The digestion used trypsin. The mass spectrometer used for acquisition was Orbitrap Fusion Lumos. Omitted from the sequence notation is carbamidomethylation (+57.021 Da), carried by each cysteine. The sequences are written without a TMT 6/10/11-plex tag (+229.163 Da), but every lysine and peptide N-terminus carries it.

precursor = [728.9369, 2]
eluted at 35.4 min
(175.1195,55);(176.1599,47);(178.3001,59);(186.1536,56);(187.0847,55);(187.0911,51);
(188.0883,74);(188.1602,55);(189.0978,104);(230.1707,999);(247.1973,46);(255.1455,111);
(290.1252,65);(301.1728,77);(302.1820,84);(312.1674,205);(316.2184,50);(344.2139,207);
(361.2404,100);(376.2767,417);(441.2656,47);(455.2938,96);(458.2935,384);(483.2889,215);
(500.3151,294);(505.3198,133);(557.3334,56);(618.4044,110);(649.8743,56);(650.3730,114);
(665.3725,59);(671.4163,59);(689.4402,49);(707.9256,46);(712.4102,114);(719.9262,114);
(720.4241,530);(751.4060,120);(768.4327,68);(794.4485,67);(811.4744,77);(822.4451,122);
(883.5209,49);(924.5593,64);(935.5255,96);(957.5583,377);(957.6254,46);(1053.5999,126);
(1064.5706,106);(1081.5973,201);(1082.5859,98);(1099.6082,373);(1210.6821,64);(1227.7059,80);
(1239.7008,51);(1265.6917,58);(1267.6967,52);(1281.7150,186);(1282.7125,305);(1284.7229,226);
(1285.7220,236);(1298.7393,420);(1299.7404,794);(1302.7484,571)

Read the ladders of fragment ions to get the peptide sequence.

Precursor (2+) at m/z 728.9369: neutral mass 1455.859 Da.

With water plus a proton (19.018) as the starting point, the y ladder from the C-terminus reads:
y1 376.2767: +357.2589 = K(+229.16)
y2 505.3198: +129.0431 = E
y3 618.4044: +113.0846 = L/I
y4 689.4402: +71.0358 = A
y ion 957.5583: +268.1181 = a mass that would fit H + M
From the last y ion up to MH+: 499.31 = a mass that would fit N + R, after taking off the terminal +229.16

From a start of one proton (1.007), the b ions read from the N-terminal end:
b1 344.2139: +343.2066 = N with the terminal +229.16
b2 500.3151: +156.1012 = R
b ion 768.4327: +268.1176 = a mass that would fit H + M
b ion 1081.5973: +313.1646 = a gap of unknown composition
Remainder from the last b ion to MH+ minus water: 357.26 = K(+229.16)

These steps get as far as NR<gap 268.1176>ALEK, leaving the gaps open. L stands for leucine or isoleucine, which have the same mass.

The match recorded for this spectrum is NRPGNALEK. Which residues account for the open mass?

268.1176: PGN, 268.117 by calculation
The peptide's calculated mass is 1455.856 Da.

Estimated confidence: confident, 99%
Fragment ions:
376.2767,y1
505.3198,y2
618.4044,y3
689.4402,y4
957.5583,y7
557.3334,y8^2+
344.2139,b1
500.3151,b2
768.4327,b5
1081.5973,b8
483.2889,b2-17
751.4060,b5-17
822.4451,b6-17
935.5255,b7-17
1064.5706,b8-17
316.2184,a1
1053.5999,a8
719.9262,precursor-18^2+
720.4241,precursor-17^2+
230.1707,cleaved tag